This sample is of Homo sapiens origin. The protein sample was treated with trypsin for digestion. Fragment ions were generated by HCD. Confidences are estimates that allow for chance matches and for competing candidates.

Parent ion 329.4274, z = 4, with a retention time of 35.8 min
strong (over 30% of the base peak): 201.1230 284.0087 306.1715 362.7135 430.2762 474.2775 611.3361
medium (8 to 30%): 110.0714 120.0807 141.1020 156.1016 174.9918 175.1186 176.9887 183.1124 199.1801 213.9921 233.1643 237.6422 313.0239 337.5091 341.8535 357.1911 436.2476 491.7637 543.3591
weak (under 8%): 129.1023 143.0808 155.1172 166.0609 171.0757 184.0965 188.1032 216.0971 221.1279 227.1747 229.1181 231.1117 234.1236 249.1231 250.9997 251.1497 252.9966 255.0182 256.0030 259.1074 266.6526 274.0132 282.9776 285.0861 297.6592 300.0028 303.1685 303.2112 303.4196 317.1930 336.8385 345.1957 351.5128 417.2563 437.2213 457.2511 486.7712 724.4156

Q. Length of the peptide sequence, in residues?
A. Residues: 11.

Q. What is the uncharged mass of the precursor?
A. 1313.680 Da, found by subtracting 1.00728 from the m/z and multiplying the difference by 4.

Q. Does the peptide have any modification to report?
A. No, nothing to report.

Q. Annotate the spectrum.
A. y(1) +R (175.1186) | y(2) +K (303.2112) | y(3) +N (417.2563) | y(4) +G (474.2775) | y(4)^2 (237.6422) | y(5) +H (611.3361) | y(5)^2 (306.1715) | y(6) +I (724.4156) | y(6)^2 (362.7135) | y(7)^2 +F (436.2476) | y(8)^2 +T (486.7712) | b(2) +DI (229.1181) | y(4)-NH3 (457.2511) | y(5)-NH3^2 (297.6592) | a(2) (201.1230) | int(NT-CO) (188.1032) | int(NT) (216.0971) | int(TF-CO) (221.1279) | int(TF-H2O) (231.1117) | int(TF) (249.1231) | int(IH) (251.1497) | int(HGNK) (437.2213) | imm H (110.0714) | imm F (120.0807)

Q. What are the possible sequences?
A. DINTFIHGNKR
Est. probability: 0.99
Runners-up: none found